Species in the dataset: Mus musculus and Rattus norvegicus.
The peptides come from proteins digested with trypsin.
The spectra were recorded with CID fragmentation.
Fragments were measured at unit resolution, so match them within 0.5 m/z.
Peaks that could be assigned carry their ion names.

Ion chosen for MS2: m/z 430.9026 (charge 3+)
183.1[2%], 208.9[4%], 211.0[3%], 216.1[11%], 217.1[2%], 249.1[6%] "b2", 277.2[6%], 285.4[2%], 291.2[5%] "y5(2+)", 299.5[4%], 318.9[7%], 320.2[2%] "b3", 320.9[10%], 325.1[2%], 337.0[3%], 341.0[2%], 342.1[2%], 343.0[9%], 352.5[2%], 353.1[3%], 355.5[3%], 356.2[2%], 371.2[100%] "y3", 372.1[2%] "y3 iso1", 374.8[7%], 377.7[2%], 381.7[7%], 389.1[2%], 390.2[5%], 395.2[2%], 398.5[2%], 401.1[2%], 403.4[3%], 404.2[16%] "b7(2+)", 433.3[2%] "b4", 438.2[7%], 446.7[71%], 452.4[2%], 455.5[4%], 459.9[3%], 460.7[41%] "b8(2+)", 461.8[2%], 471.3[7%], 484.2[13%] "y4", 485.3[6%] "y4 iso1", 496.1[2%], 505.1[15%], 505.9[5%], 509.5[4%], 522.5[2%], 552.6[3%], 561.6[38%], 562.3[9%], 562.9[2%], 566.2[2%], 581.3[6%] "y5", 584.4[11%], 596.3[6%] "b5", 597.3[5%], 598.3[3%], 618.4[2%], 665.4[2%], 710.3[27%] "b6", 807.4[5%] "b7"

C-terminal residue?
R = arginine.

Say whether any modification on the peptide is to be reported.
The answer is yes: oxidation on M2.

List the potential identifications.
{"TM(ox)ALYNPIPVR": 0.99}

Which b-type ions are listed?
b2, b3, b4, b5, b6, b7 and b8.

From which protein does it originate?
Voltage-dependent R-type calcium channel subunit alpha-1E (Cacna1e, Q61290, Mus musculus), residues 50 to 60; the same sequence is also encoded elsewhere (other genes: 4).

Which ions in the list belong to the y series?
y3, y4 and y5.

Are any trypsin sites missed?
Count: 0.